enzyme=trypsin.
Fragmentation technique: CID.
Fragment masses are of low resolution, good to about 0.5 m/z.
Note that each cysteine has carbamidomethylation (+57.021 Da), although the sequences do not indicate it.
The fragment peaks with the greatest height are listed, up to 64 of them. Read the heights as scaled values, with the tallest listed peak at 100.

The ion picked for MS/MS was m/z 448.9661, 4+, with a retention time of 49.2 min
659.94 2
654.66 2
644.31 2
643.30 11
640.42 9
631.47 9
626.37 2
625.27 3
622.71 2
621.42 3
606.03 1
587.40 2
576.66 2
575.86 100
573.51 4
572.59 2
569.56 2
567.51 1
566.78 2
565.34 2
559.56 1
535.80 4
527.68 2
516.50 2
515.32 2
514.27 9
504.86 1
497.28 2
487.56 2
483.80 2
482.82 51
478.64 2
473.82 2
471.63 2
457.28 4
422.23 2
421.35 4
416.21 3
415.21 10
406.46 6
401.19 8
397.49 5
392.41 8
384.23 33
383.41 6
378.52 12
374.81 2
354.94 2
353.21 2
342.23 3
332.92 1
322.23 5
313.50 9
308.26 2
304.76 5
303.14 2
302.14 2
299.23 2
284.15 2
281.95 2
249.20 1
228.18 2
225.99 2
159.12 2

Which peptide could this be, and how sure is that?
KVNDGEWYHVDFQR - very high, 99%

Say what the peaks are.
b2 (228.18), b3 (342.23), y8-H2O+++ or y8-NH3+++ (378.52), y8+++ (384.23), b7++ (415.21), b4 (457.28), y7++ (482.82), b5 (514.27), b5 isotope (515.32), y8++ (575.86), b6-H2O (625.27), y9-H2O++ (631.47), y9++ (640.42), b6 (643.30), b6 isotope (644.31)

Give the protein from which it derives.
Neurexin-1 (Nrxn1, Q9CS84, Mus musculus), residues 576 to 589; the same sequence is also encoded elsewhere (other genes: 2).

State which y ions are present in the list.
y7, y8 and y9.